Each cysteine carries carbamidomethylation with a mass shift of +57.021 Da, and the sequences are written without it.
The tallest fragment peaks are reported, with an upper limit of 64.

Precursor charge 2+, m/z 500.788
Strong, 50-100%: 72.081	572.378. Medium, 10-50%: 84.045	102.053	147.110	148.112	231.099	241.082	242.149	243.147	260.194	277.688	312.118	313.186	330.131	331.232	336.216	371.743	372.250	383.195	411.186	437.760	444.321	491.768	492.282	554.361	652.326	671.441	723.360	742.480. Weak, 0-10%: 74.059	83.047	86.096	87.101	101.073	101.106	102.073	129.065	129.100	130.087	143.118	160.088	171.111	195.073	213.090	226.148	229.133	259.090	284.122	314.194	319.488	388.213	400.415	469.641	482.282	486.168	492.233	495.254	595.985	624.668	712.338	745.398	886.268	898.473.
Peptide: EEAVQLALK (prob. 99%)
Modifications: none
Calculated mass: 999.5601 Da
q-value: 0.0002
Protein match: Proteasome subunit alpha type (L484_017207, W9R3I6)
Position in protein: 186-194
Observed mass: 999.561 Da
Residues whose order the peaks leave open: none
Labelled peaks: immonium V 72.081 | immonium E-18 84.045 | immonium L/I 86.096 | immonium K 101.106 | a1 102.053 | y1-18 129.100 | y1-17 130.087 | AV-28 internal 143.118 | y1 147.110 | AV internal 171.111 | a2 231.099 | b2-18 241.082 | QL internal 242.149 | b2 259.090 | y2 260.194 | b3-18 312.118 | QLA internal 313.186 | b3 330.131 | y3 331.232 | y7^2 371.743 | b4-18 411.186 | y4 444.321 | parent-17^2 492.282 | y5 572.378 | b6-18 652.326 | y6 671.441 | b7-18 723.360 | y7 742.480

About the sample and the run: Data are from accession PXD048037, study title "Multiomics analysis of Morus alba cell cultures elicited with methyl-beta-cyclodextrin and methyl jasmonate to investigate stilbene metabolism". Sample origin: Morus alba. Experimental condition: material: suspension culture cells; extract: total protein, phenol extraction, tryptic digest; treatment: control (unelicited); time: 24 h. Proteins were subjected to digestion with trypsin. Which instrument and fragmentation? 6550 iFunnel Q-TOF LC/MS and CID.